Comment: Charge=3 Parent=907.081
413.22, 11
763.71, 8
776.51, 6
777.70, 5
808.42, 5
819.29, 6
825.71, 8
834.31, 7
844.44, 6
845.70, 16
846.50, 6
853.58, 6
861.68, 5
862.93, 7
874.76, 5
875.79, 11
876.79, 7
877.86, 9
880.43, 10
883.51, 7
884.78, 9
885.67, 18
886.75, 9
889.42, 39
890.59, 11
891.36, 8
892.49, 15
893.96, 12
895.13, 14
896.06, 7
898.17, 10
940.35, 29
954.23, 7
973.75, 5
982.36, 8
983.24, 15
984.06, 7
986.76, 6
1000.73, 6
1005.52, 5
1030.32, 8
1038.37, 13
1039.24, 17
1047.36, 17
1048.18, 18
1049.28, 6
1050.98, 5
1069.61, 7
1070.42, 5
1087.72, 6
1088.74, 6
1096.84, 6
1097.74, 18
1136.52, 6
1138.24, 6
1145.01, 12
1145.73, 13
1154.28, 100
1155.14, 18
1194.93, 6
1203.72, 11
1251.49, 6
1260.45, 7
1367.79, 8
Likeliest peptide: SILVPEADFYTEEGVEGYDQDTNK (0.90)
PTMs: none; Molecular formula: C119H175N27O46; Share of listed intensity explained: 29%; Cleavages seen: 8 of 23; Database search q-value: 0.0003; Organism: Clostridioides difficile; Residues whose order the peaks leave open: S1-L3, P5-A7, D8-G14, D19-K24
Peak assignments:
413.22: b4
776.51: b14++
825.71: b15++ or b8
883.51: y7
940.35: y8
1000.73: b18++
1005.52: y17++
1069.61: y9
1070.42: y9 isotope
1145.01: y20-H2O++
1154.28: y20++
1203.72: y21++

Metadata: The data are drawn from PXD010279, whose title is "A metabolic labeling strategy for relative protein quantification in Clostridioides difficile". The specimen is from Clostridioides difficile 630. Sample conditions: strain: 630Δerm; material: cells; extract: cytosolic protein fraction; medium: brain heart infusion (BHI) complex medium; time: late exponential phase; internal standard: 15N-labelled cells grown on 15N-CDCM. The peptides come from proteins digested with trypsin. Fragmentation by CID; spectra measured on LTQ Orbitrap Velos. Fragment m/z values are accurate only to about 0.5.